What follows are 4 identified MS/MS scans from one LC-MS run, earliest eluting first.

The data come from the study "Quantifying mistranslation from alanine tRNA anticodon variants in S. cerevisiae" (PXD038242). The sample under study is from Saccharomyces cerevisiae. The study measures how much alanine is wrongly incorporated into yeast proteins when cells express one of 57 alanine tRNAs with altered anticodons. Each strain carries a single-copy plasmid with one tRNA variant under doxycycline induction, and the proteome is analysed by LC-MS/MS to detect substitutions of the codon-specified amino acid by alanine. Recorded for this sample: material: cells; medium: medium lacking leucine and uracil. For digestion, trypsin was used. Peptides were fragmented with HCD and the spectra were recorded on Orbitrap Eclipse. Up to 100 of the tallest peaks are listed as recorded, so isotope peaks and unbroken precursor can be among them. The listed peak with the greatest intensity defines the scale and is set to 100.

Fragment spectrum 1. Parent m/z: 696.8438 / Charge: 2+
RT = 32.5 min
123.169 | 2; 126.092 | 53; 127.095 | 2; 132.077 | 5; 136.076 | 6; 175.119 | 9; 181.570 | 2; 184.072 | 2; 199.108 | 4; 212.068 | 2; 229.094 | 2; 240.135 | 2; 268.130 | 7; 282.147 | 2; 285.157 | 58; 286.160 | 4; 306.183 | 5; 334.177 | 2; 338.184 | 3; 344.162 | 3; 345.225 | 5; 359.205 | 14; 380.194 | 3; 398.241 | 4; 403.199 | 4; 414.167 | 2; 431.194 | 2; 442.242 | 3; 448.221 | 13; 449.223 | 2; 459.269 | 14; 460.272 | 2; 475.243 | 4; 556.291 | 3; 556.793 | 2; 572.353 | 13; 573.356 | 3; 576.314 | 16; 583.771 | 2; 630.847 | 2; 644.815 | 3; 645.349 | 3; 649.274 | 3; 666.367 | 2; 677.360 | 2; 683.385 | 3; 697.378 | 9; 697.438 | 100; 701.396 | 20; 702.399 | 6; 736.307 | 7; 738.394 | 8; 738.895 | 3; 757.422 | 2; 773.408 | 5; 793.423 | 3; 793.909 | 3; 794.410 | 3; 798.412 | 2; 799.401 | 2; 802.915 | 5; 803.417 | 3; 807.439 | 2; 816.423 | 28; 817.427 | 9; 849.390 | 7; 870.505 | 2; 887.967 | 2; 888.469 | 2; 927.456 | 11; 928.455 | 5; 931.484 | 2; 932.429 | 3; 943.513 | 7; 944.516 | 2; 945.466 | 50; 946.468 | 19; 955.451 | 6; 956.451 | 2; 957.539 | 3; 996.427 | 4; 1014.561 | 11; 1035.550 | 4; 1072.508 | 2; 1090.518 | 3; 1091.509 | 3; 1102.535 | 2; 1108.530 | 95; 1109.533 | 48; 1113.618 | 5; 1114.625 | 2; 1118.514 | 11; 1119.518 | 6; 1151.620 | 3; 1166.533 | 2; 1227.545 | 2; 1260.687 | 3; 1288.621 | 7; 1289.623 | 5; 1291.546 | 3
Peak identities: y(1) +R 175.12, y(2) +K[+42.0106] 345.23, y(3) +N 459.27, y(4) +I 572.35, y(5) +E 701.40, y(6) +D 816.42, y(7) +E 945.47, y(8) +Y 1108.53, b(2) +NK[+42.0106] 285.16, b(3) +Y 448.22, y(3)-17 442.24, y(5)-18 683.39, y(6)-18 798.41, y(6)-17 799.40, y(7)-18 927.46, y(8)-18 1090.52, y(8)-17 1091.51, b(2)-17 268.13, b(3)-17 431.19, K[+42.0106]Y-28 internal 306.18, K[+42.0106]Y internal 334.18, INK[+42.0106] internal 398.24, imm K(ac)-17 126.09, imm Y 136.08, imm K(ac)-17 13C 127.10, b(2) 13C 286.16, b(3) 13C 449.22, y(3) 13C 460.27, y(4) 13C 573.36, y(5) 13C 702.40, y(6) 13C 817.43, y(7)-18 13C 928.46, y(7) 13C 946.47, y(8) 13C 1109.53
Suggested sequence: NK[+42.0106]YEDEINK[+42.0106]R - very likely, 90%

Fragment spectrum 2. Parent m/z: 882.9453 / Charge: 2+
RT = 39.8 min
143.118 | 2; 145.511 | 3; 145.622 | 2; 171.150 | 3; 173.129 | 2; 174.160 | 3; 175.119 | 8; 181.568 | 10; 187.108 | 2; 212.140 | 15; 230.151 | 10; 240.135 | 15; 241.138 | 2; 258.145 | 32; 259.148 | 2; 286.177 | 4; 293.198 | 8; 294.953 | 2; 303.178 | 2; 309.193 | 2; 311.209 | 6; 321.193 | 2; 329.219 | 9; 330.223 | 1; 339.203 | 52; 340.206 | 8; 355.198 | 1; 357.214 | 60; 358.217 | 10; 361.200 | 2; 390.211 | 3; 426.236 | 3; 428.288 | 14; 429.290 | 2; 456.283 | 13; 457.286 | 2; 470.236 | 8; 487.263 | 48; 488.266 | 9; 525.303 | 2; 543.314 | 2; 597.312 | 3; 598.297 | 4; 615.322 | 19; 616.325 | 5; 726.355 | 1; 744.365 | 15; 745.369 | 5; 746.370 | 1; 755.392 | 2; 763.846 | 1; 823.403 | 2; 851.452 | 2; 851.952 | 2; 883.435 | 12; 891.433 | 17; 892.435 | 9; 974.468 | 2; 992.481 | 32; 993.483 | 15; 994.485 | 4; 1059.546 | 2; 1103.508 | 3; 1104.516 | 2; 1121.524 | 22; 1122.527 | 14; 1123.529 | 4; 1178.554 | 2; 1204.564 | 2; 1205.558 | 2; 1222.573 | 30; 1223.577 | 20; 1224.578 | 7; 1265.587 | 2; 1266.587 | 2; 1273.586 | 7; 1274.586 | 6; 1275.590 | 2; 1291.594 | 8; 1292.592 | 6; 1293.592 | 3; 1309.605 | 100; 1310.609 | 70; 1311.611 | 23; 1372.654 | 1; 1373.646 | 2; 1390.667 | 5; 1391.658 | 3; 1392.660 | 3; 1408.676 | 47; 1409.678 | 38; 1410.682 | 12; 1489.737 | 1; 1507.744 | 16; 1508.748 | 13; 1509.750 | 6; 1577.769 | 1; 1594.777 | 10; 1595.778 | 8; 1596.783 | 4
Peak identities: y(1) +R 175.12, y(2) +Q 303.18, y(3) +S 390.21, y(4) +P 487.26, y(5) +Q 615.32, y(6) +E 744.37, y(7) +F 891.43, y(8) +T 992.48, y(9) +E 1121.52, y(10) +T 1222.57, y(11) +S 1309.61, y(12) +V 1408.68, y(13) +V 1507.74, y(14) +S 1594.78, b(2) +K[+42.0106]S 258.15, b(3) +V 357.21, b(4) +V 456.28, b(5) +S 543.31, y(4)-17 470.24, y(5)-18 597.31, y(5)-17 598.30, y(6)-18 726.36, y(8)-18 974.47, y(9)-18 1103.51, y(10)-18 1204.56, y(11)-18 1291.59, y(12)-18 1390.67, y(13)-18 1489.74, b(2)-18 240.14, b(3)-18 339.20, b(5)-18 525.30, b(7)-18 755.39, a(1) 143.12, a(2) 230.15, a(3) 329.22, a(4) 428.29, SV internal 187.11, SVV internal 286.18, b(2)-18 13C 241.14, b(2) 13C 259.15, a(3) 13C 330.22, b(3)-18 13C 340.21, b(3) 13C 358.22, a(4) 13C 429.29, b(4) 13C 457.29, y(4) 13C 488.27, y(5) 13C 616.33, y(6) 13C 745.37, y(6) 13C2 746.37, y(7) 13C 892.44, y(8) 13C 993.48, y(8) 13C2 994.49, y(9)-18 13C 1104.52, y(9) 13C 1122.53, y(9) 13C2 1123.53, y(10)-18 13C 1205.56, y(10) 13C 1223.58, y(10) 13C2 1224.58, y(11)-18 13C 1292.59, y(11)-18 13C2 1293.59, y(11) 13C 1310.61, y(11) 13C2 1311.61, y(12)-18 13C 1391.66, y(12)-18 13C2 1392.66, y(12) 13C 1409.68, y(12) 13C2 1410.68, y(13) 13C 1508.75, y(13) 13C2 1509.75, y(14) 13C 1595.78, y(14) 13C2 1596.78
Suggested sequence: K[+42.0106]SVVSTETFEQPSQR - near certain, 99%

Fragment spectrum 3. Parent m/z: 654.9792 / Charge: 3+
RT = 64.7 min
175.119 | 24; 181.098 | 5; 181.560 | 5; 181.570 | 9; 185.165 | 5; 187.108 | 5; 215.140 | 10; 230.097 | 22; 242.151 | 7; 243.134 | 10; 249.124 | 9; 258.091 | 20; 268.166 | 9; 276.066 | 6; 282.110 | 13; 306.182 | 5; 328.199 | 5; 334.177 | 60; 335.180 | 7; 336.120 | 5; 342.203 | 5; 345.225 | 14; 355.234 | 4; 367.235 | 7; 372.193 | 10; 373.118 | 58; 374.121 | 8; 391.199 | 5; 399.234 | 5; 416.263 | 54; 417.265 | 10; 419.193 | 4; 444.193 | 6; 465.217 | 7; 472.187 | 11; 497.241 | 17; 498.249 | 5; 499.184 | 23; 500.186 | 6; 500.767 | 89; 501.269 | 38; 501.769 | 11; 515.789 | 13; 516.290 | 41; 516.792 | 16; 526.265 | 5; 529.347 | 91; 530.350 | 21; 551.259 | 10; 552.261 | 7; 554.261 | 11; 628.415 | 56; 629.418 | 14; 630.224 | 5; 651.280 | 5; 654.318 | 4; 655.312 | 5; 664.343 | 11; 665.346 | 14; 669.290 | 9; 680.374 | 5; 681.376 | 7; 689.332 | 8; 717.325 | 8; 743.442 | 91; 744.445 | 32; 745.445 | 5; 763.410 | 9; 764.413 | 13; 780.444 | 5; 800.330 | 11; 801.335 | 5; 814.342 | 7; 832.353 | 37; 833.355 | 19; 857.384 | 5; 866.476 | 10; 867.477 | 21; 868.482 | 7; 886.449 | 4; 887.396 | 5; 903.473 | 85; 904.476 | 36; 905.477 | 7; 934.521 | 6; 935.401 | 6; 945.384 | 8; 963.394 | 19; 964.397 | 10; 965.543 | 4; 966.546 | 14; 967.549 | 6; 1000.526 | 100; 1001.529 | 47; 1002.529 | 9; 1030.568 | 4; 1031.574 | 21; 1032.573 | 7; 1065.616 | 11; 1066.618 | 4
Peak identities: y(1) +R 175.12, y(2) +K[+42.0106] 345.23, y(3) +A 416.26, y(4) +L 529.35, y(5) +V 628.42, y(6) +D 743.44, y(7) +C[+57.0215] 903.47, y(8) +P 1000.53, y(8)(2+) 500.77, b(2) +YK[+42.0106] 334.18, b(3) +Y 497.24, b(3)(2+) 249.12, b(4) +G 554.26, b(5) +Y 717.33, b(6) +D 832.35, b(7) +M 963.39, y(2)-17 328.20, y(3)-17 399.23, y(7)-17 886.45, b(6)-18 814.34, b(7)-18 945.38, a(2) 306.18, a(4) 526.27, a(5) 689.33, a(7) 935.40, PC[+57.0215]-28 internal 230.10, AK[+42.0106] internal 242.15, PC[+57.0215] internal 258.09, C[+57.0215]D internal 276.07, GYD internal 336.12, LAK[+42.0106] internal 355.23, PC[+57.0215]D internal 373.12, K[+42.0106]YG internal 391.20, PC[+57.0215]DV internal 472.19, YGYD internal 499.18, b(2) 13C 335.18, PC[+57.0215]D internal 13C 374.12, y(3) 13C 417.27, b(3) 13C 498.25, YGYD internal 13C 500.19, y(8)(2+) 13C 501.27, y(8)(2+) 13C2 501.77, y(4) 13C 530.35, y(5) 13C 629.42, y(6) 13C 744.45, y(6) 13C2 745.45, b(6) 13C 833.36, y(7) 13C 904.48, y(7) 13C2 905.48, b(7) 13C 964.40, y(8) 13C 1001.53, y(8) 13C2 1002.53
Suggested sequence: YK[+42.0106]YGYDMPC[+57.0215]DVLAK[+42.0106]R - very likely, 85% or something else - long shot, 15%

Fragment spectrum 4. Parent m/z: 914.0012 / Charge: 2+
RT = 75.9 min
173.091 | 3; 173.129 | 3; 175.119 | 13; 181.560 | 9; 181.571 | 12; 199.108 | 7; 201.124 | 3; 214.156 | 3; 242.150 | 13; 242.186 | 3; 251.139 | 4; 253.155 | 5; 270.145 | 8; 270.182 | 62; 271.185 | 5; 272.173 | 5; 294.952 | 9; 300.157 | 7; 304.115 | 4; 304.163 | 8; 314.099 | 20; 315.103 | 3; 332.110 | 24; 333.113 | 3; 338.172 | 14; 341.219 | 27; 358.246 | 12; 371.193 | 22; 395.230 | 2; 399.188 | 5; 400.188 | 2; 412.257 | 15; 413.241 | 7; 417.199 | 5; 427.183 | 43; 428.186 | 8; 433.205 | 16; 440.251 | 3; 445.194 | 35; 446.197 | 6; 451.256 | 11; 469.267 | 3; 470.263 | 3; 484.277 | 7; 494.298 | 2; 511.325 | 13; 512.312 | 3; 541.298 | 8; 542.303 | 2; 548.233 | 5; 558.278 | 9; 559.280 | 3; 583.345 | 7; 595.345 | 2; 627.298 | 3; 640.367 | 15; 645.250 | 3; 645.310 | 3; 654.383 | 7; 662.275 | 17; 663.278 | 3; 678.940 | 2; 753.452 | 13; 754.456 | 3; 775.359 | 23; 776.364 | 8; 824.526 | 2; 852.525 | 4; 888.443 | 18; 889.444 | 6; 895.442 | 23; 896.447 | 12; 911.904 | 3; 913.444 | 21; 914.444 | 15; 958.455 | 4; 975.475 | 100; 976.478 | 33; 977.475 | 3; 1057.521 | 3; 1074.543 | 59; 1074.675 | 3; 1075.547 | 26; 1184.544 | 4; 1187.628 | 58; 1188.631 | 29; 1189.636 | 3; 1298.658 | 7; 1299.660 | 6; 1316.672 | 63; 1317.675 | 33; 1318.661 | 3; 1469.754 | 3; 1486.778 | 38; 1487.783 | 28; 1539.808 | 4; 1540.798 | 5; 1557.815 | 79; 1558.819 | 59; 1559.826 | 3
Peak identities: y(1) +R 175.12, y(2) +E 304.16, y(3) +E 433.21, y(4) +D 548.23, y(5) +N 662.28, y(6) +L 775.36, y(7) +L 888.44, y(8) +S 975.48, y(9) +V 1074.54, y(10) +L 1187.63, y(11) +E 1316.67, y(12) +K[+42.0106] 1486.78, y(13) +A 1557.82, b(2) +VK[+42.0106] 270.18, b(3) +A 341.22, b(4) +K[+42.0106] 511.33, b(5) +E 640.37, b(6) +L 753.45, b(7) +V 852.53, y(5)-17 645.25, y(8)-17 958.46, y(9)-17 1057.52, y(11)-18 1298.66, y(12)-17 1469.75, y(13)-18 1539.81, y(13)-17 1540.80, b(2)-17 253.16, b(4)-17 494.30, a(2) 242.19, a(7) 824.53, SL-28 internal 173.13, SL internal 201.12, K[+42.0106]A-28 internal 214.16, K[+42.0106]A internal 242.15, K[+42.0106]E internal 300.16, AK[+42.0106]E internal 371.19, K[+42.0106]EL-18 internal 395.23, K[+42.0106]AK[+42.0106] internal 412.26, K[+42.0106]EL internal 413.24, AK[+42.0106]EL internal 484.28, K[+42.0106]ELV internal 512.31, K[+42.0106]AK[+42.0106]E internal 541.30, b(2) 13C 271.19, K[+42.0106]AK[+42.0106]E internal 13C 542.30, y(5) 13C 663.28, b(6) 13C 754.46, y(6) 13C 776.36, y(7) 13C 889.44, y(8) 13C 976.48, y(8) 13C2 977.48, y(9) 13C 1075.55, y(10) 13C 1188.63, y(10) 13C2 1189.64, y(11)-18 13C 1299.66, y(11) 13C 1317.68, y(12) 13C 1487.78, y(13) 13C 1558.82, y(13) 13C2 1559.83
Suggested sequence: VK[+42.0106]AK[+42.0106]ELVSLLNDEER - very likely, 90%